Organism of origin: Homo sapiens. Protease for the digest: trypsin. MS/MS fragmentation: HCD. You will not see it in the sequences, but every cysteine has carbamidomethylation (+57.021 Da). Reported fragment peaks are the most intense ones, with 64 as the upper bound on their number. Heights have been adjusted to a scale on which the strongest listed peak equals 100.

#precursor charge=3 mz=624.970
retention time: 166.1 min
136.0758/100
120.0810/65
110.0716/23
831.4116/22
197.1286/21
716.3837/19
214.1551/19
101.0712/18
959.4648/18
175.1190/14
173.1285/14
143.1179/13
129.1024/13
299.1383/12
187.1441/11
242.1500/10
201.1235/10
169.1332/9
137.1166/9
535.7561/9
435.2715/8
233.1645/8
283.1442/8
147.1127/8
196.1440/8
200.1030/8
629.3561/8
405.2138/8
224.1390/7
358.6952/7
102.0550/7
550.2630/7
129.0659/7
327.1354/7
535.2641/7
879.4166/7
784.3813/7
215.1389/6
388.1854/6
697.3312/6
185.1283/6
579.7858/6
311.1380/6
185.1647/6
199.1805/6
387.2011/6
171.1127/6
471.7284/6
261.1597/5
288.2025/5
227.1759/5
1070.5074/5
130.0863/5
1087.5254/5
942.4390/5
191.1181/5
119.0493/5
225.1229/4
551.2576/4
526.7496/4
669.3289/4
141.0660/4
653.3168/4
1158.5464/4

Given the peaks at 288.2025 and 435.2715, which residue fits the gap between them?
They sit 147.0690 apart, and that matches phenylalanine (F) (residue mass 147.0684).

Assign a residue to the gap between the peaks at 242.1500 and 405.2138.
The observed gap, 163.0638, agrees with the residue mass of tyrosine (Y), 163.0633.

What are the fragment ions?
y1 +R 175.1190 | y2 +L 288.2025 | y3 +F 435.2715 | y5 +GH 629.3561 | y6 +S 716.3837 | y6++ 358.6952 | y7 +N[Deamidated] 831.4116 | y8 +Q 959.4648 | y9 +Q 1087.5254 | y10++ +A 579.7858 | y11++ +F 653.3168 | b2 +QL 242.1500 | b3 +Y 405.2138 | y8-NH3 942.4390 | y8-NH3++ 471.7284 | y9-NH3 1070.5074 | y9-H2O++ 535.2641 | y9-NH3++ 535.7561 | b2-H2O 224.1390 | b2-NH3 225.1229 | b3-H2O 387.2011 | b3-NH3 388.1854 | b4-H2O 550.2630 | b5-H2O 697.3312 | a1 101.0712 | a2 214.1551 | internal-AQ 200.1030 | internal-FL-CO 233.1645 | internal-FL 261.1597 | internal-YF-CO 283.1442 | internal-YY-CO 299.1383 | internal-YF 311.1380 | internal-YY 327.1354 | imm. H 110.0716 | imm. F 120.0810 | imm. Y 136.0758

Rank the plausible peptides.
- QLYYFAQQN[Deamidated]SGHFLR (0.99)

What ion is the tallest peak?
m/z 136.0758 = imm. Y; the immonium ion of tyrosine.